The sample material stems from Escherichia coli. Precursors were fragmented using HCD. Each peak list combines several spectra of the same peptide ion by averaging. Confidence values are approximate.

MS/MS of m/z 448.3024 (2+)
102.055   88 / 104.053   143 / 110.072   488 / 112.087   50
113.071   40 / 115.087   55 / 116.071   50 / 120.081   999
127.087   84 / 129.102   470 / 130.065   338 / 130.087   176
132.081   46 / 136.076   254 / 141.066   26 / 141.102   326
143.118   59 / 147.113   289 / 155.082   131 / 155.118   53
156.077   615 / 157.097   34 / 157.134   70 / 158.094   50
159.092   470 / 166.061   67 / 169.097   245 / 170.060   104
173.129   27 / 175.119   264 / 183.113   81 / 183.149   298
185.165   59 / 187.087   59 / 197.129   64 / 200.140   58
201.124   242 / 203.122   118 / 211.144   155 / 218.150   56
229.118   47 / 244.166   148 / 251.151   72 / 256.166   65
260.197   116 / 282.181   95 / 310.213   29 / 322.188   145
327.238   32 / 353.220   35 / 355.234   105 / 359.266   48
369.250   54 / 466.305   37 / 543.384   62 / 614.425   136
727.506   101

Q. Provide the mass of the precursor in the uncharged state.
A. Mass (neutral) 894.590 Da, computed as (m/z − 1.00728) × 2.

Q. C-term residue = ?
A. Lysine, K.

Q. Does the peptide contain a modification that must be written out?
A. No, nothing to report.

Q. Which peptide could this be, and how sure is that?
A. APLAIAVIK
Confidence: 99%

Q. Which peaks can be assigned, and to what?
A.
129.102  y1-H2O
130.087  y1-NH3
141.102  a2
147.113  y1
169.097  b2
260.197  y2
282.181  b3
353.220  b4
359.266  y3
466.305  b5
543.384  y5
614.425  y6
727.506  y7

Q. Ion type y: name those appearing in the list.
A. y1, y2, y3, y5, y6 and y7.

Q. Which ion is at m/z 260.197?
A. m/z 260.197 is due to y2, that is, the last 2 residues (IK), charge 1+.

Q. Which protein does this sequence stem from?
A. Methylmalonyl-CoA decarboxylase (scpB, P52045), residues 202 to 210.